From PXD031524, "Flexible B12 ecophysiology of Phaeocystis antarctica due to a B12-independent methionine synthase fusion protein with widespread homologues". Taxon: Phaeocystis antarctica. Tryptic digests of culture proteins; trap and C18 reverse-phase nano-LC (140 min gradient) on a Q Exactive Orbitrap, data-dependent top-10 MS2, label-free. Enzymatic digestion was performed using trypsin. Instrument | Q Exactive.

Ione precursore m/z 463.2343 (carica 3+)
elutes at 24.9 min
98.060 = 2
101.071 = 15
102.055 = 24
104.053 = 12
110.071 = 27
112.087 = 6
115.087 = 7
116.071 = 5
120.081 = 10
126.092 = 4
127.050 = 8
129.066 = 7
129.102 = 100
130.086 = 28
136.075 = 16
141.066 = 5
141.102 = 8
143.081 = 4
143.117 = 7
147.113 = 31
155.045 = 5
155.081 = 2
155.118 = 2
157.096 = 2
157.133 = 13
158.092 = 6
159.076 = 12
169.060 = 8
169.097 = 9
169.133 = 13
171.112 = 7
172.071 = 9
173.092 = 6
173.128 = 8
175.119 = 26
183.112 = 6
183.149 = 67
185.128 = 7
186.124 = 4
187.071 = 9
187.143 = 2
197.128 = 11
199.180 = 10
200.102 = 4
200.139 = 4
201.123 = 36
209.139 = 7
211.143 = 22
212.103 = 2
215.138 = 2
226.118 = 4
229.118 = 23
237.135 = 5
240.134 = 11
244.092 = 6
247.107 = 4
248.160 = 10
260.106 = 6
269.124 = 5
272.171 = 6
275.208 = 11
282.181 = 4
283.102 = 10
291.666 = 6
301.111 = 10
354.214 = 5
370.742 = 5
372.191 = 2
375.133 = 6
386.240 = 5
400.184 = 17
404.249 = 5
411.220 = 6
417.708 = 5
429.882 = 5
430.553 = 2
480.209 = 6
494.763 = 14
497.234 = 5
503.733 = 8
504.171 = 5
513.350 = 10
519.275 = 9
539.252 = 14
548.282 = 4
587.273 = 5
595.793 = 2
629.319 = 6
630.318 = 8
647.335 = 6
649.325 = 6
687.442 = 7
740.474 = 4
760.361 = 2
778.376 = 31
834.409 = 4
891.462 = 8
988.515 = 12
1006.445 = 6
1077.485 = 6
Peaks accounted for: [(101.07, "imm(Q)"), (102.06, "imm(E)"), (104.05, "imm(M)"), (129.10, "y1-H2O"), (130.09, "y1-NH3"), (147.11, "y1"), (201.12, "a2"), (229.12, "b2"), (269.12, "int. GNP"), (275.21, "y2"), (283.10, "int. EGN-H2O"), (301.11, "int. EGN"), (375.13, "int. MQD"), (386.24, "y3-H2O"), (400.18, "b4"), (404.25, "y3"), (480.21, "b5-NH3"), (494.76, "y8^2"), (497.23, "b5"), (519.28, "y4"), (629.32, "y5-H2O"), (630.32, "y5-NH3"), (647.34, "y5"), (760.36, "y6-H2O"), (778.38, "y6"), (891.46, "y7"), (988.52, "y8")]
Suggested sequence: VEGNPIMQDEKK
ID confidence: 0.99
Elemental formula: C58H98N16O21S | Calculated monoisotopic mass: 1386.6813 Da | Bonds covered: 9 of 11 | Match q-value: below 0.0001 | Order not fixed by the main ion series: V1-E2, G3-N4